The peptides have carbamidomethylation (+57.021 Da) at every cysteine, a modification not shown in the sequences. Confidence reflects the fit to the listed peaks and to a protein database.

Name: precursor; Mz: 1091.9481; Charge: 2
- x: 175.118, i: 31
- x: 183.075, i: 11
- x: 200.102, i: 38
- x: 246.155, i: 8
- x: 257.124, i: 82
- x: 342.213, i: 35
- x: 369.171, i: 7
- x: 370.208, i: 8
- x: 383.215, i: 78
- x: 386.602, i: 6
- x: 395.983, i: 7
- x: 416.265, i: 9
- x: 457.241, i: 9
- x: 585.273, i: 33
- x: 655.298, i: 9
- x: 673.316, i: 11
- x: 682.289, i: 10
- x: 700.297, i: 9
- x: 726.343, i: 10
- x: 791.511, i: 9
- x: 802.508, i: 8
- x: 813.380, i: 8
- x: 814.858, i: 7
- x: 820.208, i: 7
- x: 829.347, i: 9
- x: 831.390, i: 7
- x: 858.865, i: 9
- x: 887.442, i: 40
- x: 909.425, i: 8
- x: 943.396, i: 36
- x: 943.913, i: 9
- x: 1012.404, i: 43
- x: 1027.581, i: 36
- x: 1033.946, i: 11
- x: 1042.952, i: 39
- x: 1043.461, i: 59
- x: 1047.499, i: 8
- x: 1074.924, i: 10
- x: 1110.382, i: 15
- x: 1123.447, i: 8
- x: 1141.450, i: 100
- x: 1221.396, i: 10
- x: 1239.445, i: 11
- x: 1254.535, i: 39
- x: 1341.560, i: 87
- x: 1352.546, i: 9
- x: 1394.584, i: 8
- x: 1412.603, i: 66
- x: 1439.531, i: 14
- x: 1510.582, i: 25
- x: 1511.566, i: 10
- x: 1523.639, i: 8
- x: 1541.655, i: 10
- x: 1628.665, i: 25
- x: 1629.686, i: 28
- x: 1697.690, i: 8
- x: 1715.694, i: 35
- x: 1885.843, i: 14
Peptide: AQGLSSEASIES[Phospho]NEDSDHAR
How sure: 0.95
Modified residues: phosphorylation on S12 | Formula: C82H132N27O41P | Theoretical neutral mass: 2181.8812 Da | Precursor mass error: +0.2 ppm | Intensity explained: 79% | Bonds covered: 16 of 19 | Protein match: Ankyrin repeat and SAM domain-containing protein 3 (Anks3, Q9CZK6) | Location: 358-377 | Protein's organism: Mus musculus | Residues the ladder does not order: A1-Q2, S6-E7, S16-D17
Identified fragments: 175.118 [y1], 246.155 [y2], 383.215 [y3], 585.273 [y5], 700.297 [y6], 829.347 [y7], 943.396 [y8], 1110.382 [y9], 1239.445 [y10], 1439.531 [y12], 1510.582 [y13], 200.102 [b2], 257.124 [b3], 370.208 [b4], 457.241 [b5], 673.316 [b7], 831.390 [b9], 682.289 [y6-H2O], 1012.404 [y9-H3PO4], 1141.450 [y10-H3PO4], 1254.535 [y11-H3PO4], 1341.560 [y12-H3PO4], 1412.603 [y13-H3PO4], 1541.655 [y14-H3PO4], 1628.665 [y15-H3PO4], 1715.694 [y16-H3PO4], 1885.843 [y18-H3PO4], 183.075 [b2-NH3], 655.298 [b7-H2O], 726.343 [b8-H2O], 813.380 [b9-H2O], 342.213 [a4], 1042.952 [p-H3PO4^2+], 1043.461 [p-H3PO4^2+ isotope]

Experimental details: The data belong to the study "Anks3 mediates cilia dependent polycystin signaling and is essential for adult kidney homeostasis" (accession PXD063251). The biological source of the sample is Mus musculus. Conditions of this sample: strain: Pkd1 flox/flox; Pax8rtTA; TetOCre; material: primary kidney cell culture; extract: anti-Anks3 immunoprecipitate, 75 kDa gel band. Enzyme used for proteolysis: trypsin. MS instrument: Q Exactive Plus.